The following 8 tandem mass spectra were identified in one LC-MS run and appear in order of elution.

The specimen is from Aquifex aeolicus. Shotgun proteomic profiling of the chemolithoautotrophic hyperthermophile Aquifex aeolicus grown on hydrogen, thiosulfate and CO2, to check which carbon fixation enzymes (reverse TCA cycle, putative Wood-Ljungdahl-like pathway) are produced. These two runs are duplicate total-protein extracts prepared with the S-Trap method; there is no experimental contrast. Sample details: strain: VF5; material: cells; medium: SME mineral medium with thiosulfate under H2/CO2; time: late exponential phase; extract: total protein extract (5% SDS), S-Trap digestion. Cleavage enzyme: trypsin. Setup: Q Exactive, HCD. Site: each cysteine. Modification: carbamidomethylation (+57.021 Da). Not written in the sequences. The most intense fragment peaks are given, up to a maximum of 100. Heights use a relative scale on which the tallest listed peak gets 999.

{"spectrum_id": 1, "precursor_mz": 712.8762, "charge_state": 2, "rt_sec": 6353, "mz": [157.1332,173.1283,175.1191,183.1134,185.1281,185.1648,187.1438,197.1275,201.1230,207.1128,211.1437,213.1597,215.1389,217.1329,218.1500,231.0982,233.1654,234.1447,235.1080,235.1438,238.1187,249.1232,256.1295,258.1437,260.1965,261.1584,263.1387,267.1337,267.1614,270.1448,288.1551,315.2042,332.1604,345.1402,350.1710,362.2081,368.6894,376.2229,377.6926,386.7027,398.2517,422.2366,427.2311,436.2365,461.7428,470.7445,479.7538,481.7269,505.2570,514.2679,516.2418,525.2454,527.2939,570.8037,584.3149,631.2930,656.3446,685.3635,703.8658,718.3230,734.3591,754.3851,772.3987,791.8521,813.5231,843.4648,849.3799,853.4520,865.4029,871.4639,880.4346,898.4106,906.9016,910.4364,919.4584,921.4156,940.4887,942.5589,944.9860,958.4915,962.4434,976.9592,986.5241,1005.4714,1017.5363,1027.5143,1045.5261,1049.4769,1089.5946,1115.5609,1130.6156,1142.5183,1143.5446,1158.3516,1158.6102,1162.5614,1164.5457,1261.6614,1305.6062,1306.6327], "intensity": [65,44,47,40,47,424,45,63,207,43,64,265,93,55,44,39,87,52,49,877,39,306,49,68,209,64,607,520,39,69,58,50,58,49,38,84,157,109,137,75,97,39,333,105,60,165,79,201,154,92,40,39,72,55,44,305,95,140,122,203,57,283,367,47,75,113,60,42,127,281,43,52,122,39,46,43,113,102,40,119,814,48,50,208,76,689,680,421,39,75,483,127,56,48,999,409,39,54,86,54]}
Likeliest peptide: RIQEGTSVSSLFT
Confidence: good
PTMs: none
Elemental formula: C61H101N17O22
Monoisotopic mass: 1423.7307 Da
Share of listed intensity explained: 40%
Backbone bonds with an ion: 9 of 12
Measured neutral mass: 1423.738 Da
Residues the ladder does not order: R1-Q3, F12-T13
Assignments: [(249.1232, "y2-H2O"), (267.1337, "y2"), (270.1448, "internal TSV-H2O"), (288.1551, "internal TSV"), (362.2081, "y3-H2O"), (377.6926, "b7-H2O^2"), (386.7027, "b7^2"), (398.2517, "b3"), (427.2311, "b8-H2O^2"), (436.2365, "b8^2"), (470.7445, "b9-H2O^2"), (479.7538, "b9^2"), (514.2679, "b10-H2O^2"), (527.2939, "b4"), (570.8037, "b11-H2O^2"), (584.3149, "b5"), (685.3635, "b6"), (703.8658, "precursor-H2O^2"), (754.3851, "b7-H2O"), (772.3987, "b7"), (843.4648, "a8"), (853.4520, "b8-H2O"), (871.4639, "b8"), (880.4346, "y9-H2O"), (940.4887, "b9-H2O"), (958.4915, "b9"), (1017.5363, "a10"), (1045.5261, "b10"), (1130.6156, "a11"), (1158.6102, "b11")]
Probable co-eluting peptide: YVLSPFSPEEEK, 2+, precursor 712.85. Ions: b2 263.1387, b3 376.2229, y5 631.2930, y6 718.3230, y8 962.4434, y9 1049.4769, y10 1162.5614

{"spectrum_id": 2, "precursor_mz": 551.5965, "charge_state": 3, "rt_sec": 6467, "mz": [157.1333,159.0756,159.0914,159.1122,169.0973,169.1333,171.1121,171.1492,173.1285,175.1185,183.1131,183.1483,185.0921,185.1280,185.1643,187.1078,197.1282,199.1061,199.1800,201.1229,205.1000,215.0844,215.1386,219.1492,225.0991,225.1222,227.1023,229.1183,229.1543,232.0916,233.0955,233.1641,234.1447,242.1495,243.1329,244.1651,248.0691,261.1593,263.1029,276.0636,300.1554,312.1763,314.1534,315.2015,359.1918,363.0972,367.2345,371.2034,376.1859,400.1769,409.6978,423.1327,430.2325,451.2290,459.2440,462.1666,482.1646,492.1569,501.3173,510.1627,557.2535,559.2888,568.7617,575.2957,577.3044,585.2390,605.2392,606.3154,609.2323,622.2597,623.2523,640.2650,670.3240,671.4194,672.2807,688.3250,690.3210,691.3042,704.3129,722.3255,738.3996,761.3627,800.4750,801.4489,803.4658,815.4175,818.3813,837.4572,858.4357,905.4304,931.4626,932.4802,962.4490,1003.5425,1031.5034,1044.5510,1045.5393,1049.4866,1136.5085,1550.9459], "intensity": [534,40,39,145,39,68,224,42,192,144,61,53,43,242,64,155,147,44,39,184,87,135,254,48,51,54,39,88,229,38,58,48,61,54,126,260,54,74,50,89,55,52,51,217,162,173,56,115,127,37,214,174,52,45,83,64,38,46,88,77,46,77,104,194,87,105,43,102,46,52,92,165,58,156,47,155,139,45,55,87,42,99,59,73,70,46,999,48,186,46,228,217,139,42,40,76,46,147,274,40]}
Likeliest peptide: VSCDFLIGADGFHSK
Confidence: firm
PTMs: only the fixed ones
Elemental formula: C73H109N19O23S
Monoisotopic mass: 1651.7664 Da
Share of listed intensity explained: 30%
Backbone bonds with an ion: 10 of 14
Measured neutral mass: 1651.768 Da
Residues the ladder does not order: V1-S2, C3-D4, G11-F12, S14-K15
Assignments: [(159.1122, "a2"), (169.0973, "b2-H2O"), (187.1078, "b2"), (234.1447, "y2"), (242.1495, "internal IGA"), (363.0972, "internal SCD"), (371.2034, "y3"), (376.1859, "internal DFL"), (409.6978, "y8^2"), (423.1327, "internal CDF"), (462.1666, "b4"), (510.1627, "internal SCDF"), (575.2957, "y5"), (609.2323, "b5"), (690.3210, "y6"), (704.3129, "b6-H2O"), (722.3255, "b6"), (761.3627, "y7"), (818.3813, "y8"), (931.4626, "y9"), (1044.5510, "y10")]
Probable co-eluting peptide: AIMTVSSGSPDFFHR, 3+, precursor 551.27. Ions: y1 175.1185, b2 185.1280, y2 312.1763, y3 459.2440, y4 606.3154, y7 905.4304, y8 962.4490, y9 1049.4866, y10 1136.5085

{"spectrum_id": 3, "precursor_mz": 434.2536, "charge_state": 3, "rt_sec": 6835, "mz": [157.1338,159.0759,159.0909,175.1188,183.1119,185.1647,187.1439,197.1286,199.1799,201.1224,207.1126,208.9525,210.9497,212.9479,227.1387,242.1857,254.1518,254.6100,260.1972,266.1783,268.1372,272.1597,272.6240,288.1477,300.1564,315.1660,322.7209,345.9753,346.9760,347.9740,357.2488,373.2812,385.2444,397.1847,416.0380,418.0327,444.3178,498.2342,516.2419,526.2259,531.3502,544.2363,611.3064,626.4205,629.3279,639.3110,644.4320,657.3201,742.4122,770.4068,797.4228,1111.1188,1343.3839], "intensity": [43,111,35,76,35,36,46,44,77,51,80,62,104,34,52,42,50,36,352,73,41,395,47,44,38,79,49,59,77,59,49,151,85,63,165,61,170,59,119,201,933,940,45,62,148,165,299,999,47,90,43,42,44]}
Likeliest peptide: EREELLSALLK
Confidence: firm
PTMs: none
Elemental formula: C57H101N15O19
Monoisotopic mass: 1299.7398 Da
Share of listed intensity explained: 79%
Backbone bonds with an ion: 6 of 10
Measured neutral mass: 1299.739 Da
Residues the ladder does not order: E1-E4, L10-K11
Assignments: [(159.0759, "internal SA"), (183.1119, "internal LS-H2O"), (187.1439, "y3^2"), (201.1224, "internal LS"), (242.1857, "y2-H2O"), (254.1518, "internal LSA-H2O"), (260.1972, "y2"), (266.1783, "y5^2"), (268.1372, "b2-H2O"), (272.1597, "internal LSA"), (272.6240, "b4^2"), (322.7209, "y6^2"), (373.2812, "y3"), (385.2444, "internal LLSA"), (397.1847, "b3-H2O"), (444.3178, "y4"), (516.2419, "a4"), (526.2259, "b4-H2O"), (531.3502, "y5"), (544.2363, "b4"), (626.4205, "y6-H2O"), (629.3279, "a5"), (639.3110, "b5-H2O"), (644.4320, "y6"), (657.3201, "b5"), (742.4122, "a6"), (770.4068, "b6")]

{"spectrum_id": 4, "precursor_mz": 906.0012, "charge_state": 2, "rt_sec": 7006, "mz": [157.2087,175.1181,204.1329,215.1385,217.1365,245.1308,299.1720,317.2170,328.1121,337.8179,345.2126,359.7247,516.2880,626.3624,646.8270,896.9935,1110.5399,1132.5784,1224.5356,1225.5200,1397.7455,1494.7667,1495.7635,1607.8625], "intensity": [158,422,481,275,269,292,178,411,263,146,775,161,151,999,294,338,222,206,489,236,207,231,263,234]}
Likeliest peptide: RAEVAVPEEELSLAIGK
Confidence: good
PTMs: none
Elemental formula: C79H135N21O27
Monoisotopic mass: 1809.9836 Da
Share of listed intensity explained: 45%
Backbone bonds with an ion: 4 of 16
Measured neutral mass: 1809.988 Da
Residues the ladder does not order: R1-V6, P7-E10, L11-A14, G16-K17
Assignments: [(204.1329, "y2"), (317.2170, "y3"), (626.3624, "b6"), (646.8270, "b12-H2O^2"), (896.9935, "precursor-H2O^2"), (1110.5399, "b10"), (1494.7667, "b14"), (1495.7635, "b14 iso1"), (1607.8625, "b15")]

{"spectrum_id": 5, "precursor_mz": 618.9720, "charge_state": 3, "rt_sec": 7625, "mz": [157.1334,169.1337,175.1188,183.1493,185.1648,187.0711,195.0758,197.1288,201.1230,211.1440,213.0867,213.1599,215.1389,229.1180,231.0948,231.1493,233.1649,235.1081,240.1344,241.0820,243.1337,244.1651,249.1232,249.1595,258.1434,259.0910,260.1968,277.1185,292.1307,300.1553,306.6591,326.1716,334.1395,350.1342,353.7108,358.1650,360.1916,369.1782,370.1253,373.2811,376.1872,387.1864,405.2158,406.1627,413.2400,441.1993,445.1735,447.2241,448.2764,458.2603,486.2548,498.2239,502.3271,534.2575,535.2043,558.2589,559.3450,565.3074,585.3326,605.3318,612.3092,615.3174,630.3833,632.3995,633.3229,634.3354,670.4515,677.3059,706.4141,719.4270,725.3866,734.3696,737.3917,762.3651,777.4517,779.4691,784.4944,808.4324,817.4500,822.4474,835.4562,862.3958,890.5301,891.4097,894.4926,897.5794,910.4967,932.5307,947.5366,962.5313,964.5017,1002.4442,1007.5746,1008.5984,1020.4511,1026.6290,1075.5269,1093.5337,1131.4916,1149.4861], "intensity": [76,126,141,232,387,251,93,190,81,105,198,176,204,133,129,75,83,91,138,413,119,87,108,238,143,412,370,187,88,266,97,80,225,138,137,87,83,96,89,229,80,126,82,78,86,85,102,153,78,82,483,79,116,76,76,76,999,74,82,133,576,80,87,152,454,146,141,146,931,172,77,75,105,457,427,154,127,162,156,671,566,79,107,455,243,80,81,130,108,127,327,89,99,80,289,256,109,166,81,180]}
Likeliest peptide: KEEVFEEEEFGELLK
Confidence: firm
PTMs: none
Elemental formula: C84H127N17O30
Monoisotopic mass: 1853.8935 Da
Share of listed intensity explained: 45%
Backbone bonds with an ion: 12 of 14
Measured neutral mass: 1853.894 Da
Residues the ladder does not order: K1-E2, L14-K15
Assignments: [(240.1344, "b2-H2O"), (258.1434, "b2"), (260.1968, "y2"), (300.1553, "internal GEL"), (334.1395, "internal EFG"), (353.7108, "y6^2"), (369.1782, "b3-H2O"), (373.2811, "y3"), (376.1872, "internal EVF"), (387.1864, "b3"), (406.1627, "internal FEE"), (413.2400, "internal GELL"), (447.2241, "internal FGEL"), (458.2603, "a4"), (486.2548, "b4"), (502.3271, "y4"), (535.2043, "internal FEEE"), (559.3450, "y5"), (605.3318, "a5"), (615.3174, "b5-H2O"), (633.3229, "b5"), (706.4141, "y6"), (734.3696, "a6"), (762.3651, "b6"), (817.4500, "y7-H2O"), (835.4562, "y7"), (891.4097, "b7"), (964.5017, "y8"), (1002.4442, "b8-H2O"), (1020.4511, "b8"), (1075.5269, "y9-H2O"), (1093.5337, "y9"), (1131.4916, "b9-H2O"), (1149.4861, "b9")]
Probable co-eluting peptide: ETLDFALSTLK, 2+, precursor 619.34. Ions: y4 448.2764, y6 632.3995, y7 779.4691, y8 894.4926, y9 1007.5746

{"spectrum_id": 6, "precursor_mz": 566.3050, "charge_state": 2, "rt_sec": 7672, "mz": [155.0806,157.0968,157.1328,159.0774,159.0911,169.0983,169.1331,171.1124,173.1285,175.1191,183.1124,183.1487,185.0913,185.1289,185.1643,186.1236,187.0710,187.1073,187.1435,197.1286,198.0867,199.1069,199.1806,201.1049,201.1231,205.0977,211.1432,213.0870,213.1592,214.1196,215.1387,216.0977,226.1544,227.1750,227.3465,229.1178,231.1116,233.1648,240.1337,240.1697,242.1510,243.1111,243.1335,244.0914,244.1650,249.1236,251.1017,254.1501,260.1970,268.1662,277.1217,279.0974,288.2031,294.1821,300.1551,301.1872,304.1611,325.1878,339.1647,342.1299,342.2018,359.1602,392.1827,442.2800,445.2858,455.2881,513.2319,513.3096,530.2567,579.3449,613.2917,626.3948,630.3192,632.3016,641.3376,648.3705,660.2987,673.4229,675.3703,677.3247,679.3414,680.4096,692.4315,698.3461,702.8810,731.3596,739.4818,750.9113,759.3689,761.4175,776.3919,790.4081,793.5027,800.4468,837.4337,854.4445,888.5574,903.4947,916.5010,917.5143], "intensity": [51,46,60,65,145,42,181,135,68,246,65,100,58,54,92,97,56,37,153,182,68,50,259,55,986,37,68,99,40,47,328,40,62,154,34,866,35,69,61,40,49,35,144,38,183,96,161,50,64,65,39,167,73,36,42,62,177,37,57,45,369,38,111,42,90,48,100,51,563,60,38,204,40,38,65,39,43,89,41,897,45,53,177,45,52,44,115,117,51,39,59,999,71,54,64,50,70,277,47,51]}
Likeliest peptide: DLILFPEER
Confidence: firm
PTMs: none
Elemental formula: C52H82N12O16
Monoisotopic mass: 1130.5972 Da
Share of listed intensity explained: 49%
Backbone bonds with an ion: 6 of 8
Measured neutral mass: 1130.595 Da
Residues the ladder does not order: D1-L2, P6-E7
Assignments: [(175.1191, "y1"), (199.1806, "internal LI-CO"), (201.1231, "a2"), (227.1750, "internal LI"), (229.1178, "b2"), (304.1611, "y2"), (339.1647, "y5^2"), (342.2018, "b3"), (455.2881, "b4"), (513.2319, "y4-NH3"), (530.2567, "y4"), (660.2987, "y5-NH3"), (677.3247, "y5"), (790.4081, "y6"), (903.4947, "y7")]

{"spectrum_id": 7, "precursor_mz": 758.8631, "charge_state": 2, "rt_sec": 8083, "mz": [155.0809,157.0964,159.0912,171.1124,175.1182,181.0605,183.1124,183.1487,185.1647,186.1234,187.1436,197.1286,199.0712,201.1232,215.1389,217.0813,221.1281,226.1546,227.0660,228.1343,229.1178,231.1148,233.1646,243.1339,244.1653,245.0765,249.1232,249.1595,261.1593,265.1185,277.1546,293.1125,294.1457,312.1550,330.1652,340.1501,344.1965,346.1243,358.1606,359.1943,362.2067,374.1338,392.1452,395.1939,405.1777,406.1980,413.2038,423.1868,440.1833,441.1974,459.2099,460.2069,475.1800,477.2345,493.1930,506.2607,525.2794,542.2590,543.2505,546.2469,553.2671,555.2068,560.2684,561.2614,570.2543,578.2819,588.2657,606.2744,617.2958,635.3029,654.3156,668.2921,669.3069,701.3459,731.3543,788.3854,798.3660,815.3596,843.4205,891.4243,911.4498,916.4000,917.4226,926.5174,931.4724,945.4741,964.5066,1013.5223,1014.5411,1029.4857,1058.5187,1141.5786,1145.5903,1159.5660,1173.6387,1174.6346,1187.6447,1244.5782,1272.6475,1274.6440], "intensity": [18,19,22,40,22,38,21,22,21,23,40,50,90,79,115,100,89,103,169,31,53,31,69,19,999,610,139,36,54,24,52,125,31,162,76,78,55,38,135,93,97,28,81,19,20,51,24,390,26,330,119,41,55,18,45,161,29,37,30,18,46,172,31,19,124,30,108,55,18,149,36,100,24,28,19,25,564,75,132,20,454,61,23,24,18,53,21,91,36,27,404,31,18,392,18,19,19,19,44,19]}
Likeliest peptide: EDITFIYEFDPK
Confidence: firm
PTMs: none
Elemental formula: C72H101N13O23
Monoisotopic mass: 1515.7133 Da
Share of listed intensity explained: 74%
Backbone bonds with an ion: 9 of 11
Measured neutral mass: 1515.712 Da
Residues the ladder does not order: E1-D2, P11-K12
Assignments: [(187.1436, "internal IT-CO"), (197.1286, "internal IT-H2O"), (201.1232, "internal DI-CO"), (215.1389, "internal IT"), (217.0813, "a2"), (221.1281, "internal TF-CO"), (226.1546, "y2-H2O"), (227.0660, "b2-H2O"), (229.1178, "internal DI"), (231.1148, "internal TF-H2O"), (233.1646, "internal FI-CO"), (244.1653, "y2"), (245.0765, "b2"), (249.1232, "internal TF"), (249.1595, "internal IY-CO"), (261.1593, "internal FI"), (265.1185, "internal YE-CO"), (277.1546, "internal IY"), (293.1125, "internal YE"), (330.1652, "a3"), (340.1501, "b3-H2O"), (344.1965, "internal ITF-H2O"), (358.1606, "b3"), (359.1943, "y3"), (362.2067, "internal ITF"), (374.1338, "internal EFD-H2O"), (392.1452, "internal EFD"), (406.1980, "internal IYE"), (440.1833, "internal YEF"), (441.1974, "b4-H2O"), (459.2099, "b4"), (477.2345, "internal DITF"), (506.2607, "y4"), (553.2671, "internal FIYE"), (555.2068, "internal YEFD"), (578.2819, "a5"), (588.2657, "b5-H2O"), (606.2744, "b5"), (617.2958, "y5-H2O"), (635.3029, "y5"), (701.3459, "b6-H2O"), (798.3660, "y6"), (911.4498, "y7"), (1058.5187, "y8"), (1159.5660, "y9"), (1272.6475, "y10")]

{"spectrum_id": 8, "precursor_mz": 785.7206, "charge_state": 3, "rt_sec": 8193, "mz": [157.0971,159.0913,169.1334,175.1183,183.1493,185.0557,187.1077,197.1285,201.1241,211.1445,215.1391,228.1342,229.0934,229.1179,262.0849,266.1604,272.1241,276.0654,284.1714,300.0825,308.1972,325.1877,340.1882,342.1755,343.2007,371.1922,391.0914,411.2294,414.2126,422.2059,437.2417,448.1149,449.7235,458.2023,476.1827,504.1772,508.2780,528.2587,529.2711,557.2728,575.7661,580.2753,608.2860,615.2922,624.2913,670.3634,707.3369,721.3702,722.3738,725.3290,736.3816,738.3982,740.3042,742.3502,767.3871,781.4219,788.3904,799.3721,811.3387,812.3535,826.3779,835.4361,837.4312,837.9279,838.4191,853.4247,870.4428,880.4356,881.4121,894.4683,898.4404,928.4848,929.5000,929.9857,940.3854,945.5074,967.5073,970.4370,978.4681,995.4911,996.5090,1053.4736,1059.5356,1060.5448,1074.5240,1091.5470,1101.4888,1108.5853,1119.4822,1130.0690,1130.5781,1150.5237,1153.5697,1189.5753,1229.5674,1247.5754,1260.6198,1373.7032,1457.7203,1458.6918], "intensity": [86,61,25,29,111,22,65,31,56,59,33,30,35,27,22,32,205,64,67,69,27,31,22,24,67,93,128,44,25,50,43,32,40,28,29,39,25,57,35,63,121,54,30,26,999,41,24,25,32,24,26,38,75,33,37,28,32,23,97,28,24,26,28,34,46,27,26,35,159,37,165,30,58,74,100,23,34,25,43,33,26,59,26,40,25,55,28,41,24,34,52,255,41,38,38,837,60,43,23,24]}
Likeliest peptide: GVDVWLNNPLPPLEACGTSGMK
Confidence: firm
PTMs: only the fixed ones
Elemental formula: C103H163N27O32S2
Monoisotopic mass: 2354.1399 Da
Share of listed intensity explained: 65%
Backbone bonds with an ion: 14 of 21
Measured neutral mass: 2354.140 Da
Residues the ladder does not order: G1-V2, L6-N8, G17-T18, S19-K22
Assignments: [(157.0971, "b2"), (159.0913, "W immonium"), (183.1493, "internal PL-CO"), (211.1445, "internal PL"), (228.1342, "internal LN"), (229.0934, "internal NN"), (272.1241, "b3"), (308.1972, "internal PLP"), (325.1877, "internal NPL"), (340.1882, "internal PLE"), (342.1755, "internal LNN"), (371.1922, "b4"), (414.2126, "internal WLN"), (422.2059, "y4"), (437.2417, "internal PPLE"), (508.2780, "internal PPLEA"), (528.2587, "internal WLNN"), (557.2728, "b5"), (575.7661, "y11^2"), (580.2753, "y6"), (615.2922, "y12-H2O^2"), (624.2913, "y12^2"), (740.3042, "y7"), (811.3387, "y8"), (870.4428, "a8"), (880.4356, "b8-H2O"), (881.4121, "b8-NH3"), (898.4404, "b8"), (940.3854, "y9"), (978.4681, "b9-NH3"), (995.4911, "b9"), (1053.4736, "y10"), (1091.5470, "b10-NH3"), (1108.5853, "b10"), (1150.5237, "y11"), (1229.5674, "y12-H2O"), (1247.5754, "y12"), (1457.7203, "y14")]